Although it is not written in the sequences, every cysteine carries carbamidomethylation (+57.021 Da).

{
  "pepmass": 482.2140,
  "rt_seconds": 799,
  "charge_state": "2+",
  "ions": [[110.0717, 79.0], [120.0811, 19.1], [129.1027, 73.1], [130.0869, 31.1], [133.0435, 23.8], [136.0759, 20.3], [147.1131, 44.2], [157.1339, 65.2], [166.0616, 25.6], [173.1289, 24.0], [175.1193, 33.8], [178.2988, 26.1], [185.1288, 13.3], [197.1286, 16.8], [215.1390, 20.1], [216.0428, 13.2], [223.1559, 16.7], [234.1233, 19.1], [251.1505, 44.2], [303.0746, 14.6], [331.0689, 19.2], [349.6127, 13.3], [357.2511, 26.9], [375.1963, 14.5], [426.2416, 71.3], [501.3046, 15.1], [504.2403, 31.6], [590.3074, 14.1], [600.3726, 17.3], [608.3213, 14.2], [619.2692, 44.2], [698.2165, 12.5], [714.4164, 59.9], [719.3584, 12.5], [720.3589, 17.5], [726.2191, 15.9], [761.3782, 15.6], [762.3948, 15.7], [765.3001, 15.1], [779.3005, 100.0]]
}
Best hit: ALCDEAER
Estimated probability: 0.99
Formula: C37H62N12O16S
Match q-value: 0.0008
Measured neutral mass: 962.413 Da
Residues the ladder does not order: A1-L2, A6-E7
Peak annotations: Imm-C(cam) (133.0435); a2 (157.1339); y1 (175.1193); b2 (185.1288); y3 (375.1963); y4 (504.2403); y5 (619.2692); y6 (779.3005)
Further peaks fit a co-eluting peptide: IHNVGSPLK, charge 2, m/z 482.78; its peaks: y1 (147.1131); b2 (251.1505); y3 (357.2511); y5 (501.3046); y6 (600.3726); y7 (714.4164)

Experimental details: The peptides come from proteins digested with trypsin. Mass spectrometer: Orbitrap Fusion Lumos. Fragmentation method: HCD.